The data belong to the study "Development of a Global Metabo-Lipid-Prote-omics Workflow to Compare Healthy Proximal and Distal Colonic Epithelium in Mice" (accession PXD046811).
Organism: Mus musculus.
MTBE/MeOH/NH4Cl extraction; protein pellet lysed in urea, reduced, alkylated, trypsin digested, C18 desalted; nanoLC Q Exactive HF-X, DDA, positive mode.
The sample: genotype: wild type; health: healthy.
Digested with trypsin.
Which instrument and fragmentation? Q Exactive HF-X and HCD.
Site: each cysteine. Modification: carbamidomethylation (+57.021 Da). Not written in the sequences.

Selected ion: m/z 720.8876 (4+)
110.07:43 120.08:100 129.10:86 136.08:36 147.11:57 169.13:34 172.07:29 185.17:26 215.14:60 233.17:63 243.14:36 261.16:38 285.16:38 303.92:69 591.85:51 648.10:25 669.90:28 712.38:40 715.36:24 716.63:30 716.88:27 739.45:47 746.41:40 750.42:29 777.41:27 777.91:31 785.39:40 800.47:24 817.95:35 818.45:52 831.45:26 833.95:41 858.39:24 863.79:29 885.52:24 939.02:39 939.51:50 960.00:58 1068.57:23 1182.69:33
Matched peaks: 147.11 -> y(1) +K, 785.39 -> y(7), 777.41 -> y(13)++, 833.95 -> y(14)++ +L, 712.38 -> y(18)+++, 261.16 -> b(2) +FL, 746.41 -> b(6), 129.10 -> y(1)-H2O, 233.17 -> a(2), 716.63 -> parent-NH3++++, 110.07 -> imm(H), 120.08 -> imm(F), 136.08 -> imm(Y), 716.88 -> parent-NH3++++ isotope, 777.91 -> y(13)++ isotope
Rank 1: FLEKDIPEEILNKILYHSSFSVMK - good, 90%
Matched intensity: 43% | Bonds covered: 6 of 23 | Precursor neutral mass: 2879.521 Da | Order not fixed by the main ion series: F1-L2, E3-I6, P7-I10, N12-H17, S18-M23